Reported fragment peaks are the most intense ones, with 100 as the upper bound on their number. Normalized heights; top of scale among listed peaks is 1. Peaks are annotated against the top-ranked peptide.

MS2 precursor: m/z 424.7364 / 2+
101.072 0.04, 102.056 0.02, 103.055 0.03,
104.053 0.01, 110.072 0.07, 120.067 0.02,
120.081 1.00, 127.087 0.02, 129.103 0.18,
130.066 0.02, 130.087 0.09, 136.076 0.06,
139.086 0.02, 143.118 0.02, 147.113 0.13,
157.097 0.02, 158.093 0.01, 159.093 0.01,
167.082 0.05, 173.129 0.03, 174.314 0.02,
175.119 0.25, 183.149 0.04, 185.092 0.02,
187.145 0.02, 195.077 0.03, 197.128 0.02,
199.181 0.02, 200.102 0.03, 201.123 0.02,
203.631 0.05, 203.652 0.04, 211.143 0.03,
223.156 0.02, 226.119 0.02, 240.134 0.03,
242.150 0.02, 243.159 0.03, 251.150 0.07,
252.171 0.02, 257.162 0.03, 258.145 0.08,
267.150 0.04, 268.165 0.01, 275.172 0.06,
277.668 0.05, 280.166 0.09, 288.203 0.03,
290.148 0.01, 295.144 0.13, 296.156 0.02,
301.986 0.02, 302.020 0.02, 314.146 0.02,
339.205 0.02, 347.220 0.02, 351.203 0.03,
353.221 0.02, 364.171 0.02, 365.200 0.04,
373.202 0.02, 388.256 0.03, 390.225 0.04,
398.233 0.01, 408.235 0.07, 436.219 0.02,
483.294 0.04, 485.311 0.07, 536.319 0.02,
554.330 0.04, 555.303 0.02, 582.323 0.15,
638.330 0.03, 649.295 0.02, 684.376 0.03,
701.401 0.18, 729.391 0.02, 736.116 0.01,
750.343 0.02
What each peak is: y1+ = 147.113 | y2+ = 275.172 | y3+ = 388.256 | y4+ = 485.311 | y4++ = 243.159 | y5+ = 554.330 | y5++ = 277.668 | y6+ = 701.401 | y6++ = 351.203 | b2+ = 295.144 | b3+ = 364.171 | y1-H2O+ = 129.103 | y1-NH3+ = 130.087 | y2-H2O+ = 257.162 | y2-NH3+ = 258.145 | y5-H2O+ = 536.319 | y6-NH3+ = 684.376 | a2+ = 267.150 | internal S[-18.0106]P-CO = 139.086 | internal S[-18.0106]P = 167.082 | internal PL-CO = 183.149 | internal PL = 211.143 | internal LQ = 242.150 | internal S[-18.0106]PL = 280.166 | internal PLQ = 339.205 | imm Q = 101.072 | imm F = 120.081
Best hit: FFS[-18.0106]PLQK, probability 90%
Modified residues: dehydration on S3; Molecular formula: C43H61N9O9; Precursor error: -1.2 ppm; Bonds covered: 6 of 6; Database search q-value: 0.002; Taxon: Homo sapiens; Measured neutral mass: 847.458 Da

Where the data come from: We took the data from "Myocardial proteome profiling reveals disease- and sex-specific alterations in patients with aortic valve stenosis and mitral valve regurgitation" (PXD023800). The specimen is from Homo sapiens. Experimental condition: run type: pooled QC; method: Q Exactive HF-X, label-free data-dependent acquisition, unfractionated. Peptides were produced with trypsin as the protease. Fragmentation = HCD.